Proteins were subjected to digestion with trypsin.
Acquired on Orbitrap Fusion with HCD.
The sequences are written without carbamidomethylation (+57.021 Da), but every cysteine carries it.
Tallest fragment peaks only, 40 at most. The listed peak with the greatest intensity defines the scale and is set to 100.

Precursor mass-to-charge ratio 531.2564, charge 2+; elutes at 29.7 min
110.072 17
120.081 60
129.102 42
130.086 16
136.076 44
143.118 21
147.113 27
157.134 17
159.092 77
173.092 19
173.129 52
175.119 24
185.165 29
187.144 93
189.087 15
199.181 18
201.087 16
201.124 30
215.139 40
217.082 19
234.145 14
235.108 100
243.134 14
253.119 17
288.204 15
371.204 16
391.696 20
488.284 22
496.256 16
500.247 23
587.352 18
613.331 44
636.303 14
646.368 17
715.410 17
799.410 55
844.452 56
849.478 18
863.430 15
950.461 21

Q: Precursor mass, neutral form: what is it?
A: Taking the proton mass 1.00728 off the m/z and then multiplying by 2 gives 1060.498 Da.

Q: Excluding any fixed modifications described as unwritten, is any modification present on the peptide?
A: Nope.

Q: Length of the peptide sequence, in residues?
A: The peptide has 8 residues.

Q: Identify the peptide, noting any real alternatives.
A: DFWIEHSK (near certain, 99%)

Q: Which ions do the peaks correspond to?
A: {"y1": 147.11, "y2": 234.15, "y3": 371.20, "y4": 500.25, "y5": 613.33, "y6": 799.41, "y1-H2O": 129.10, "y1-NH3": 130.09, "y6-NH3 2+": 391.70, "a2": 235.11, "H immonium": 110.07, "F immonium": 120.08, "W immonium": 159.09}
Likely co-fragmented peptide: TIEQVAELR, 2+, precursor 529.80. Ions: y1 175.12, b2 215.14, y2 288.20, y4 488.28, y5 587.35, y6 715.41, y7 844.45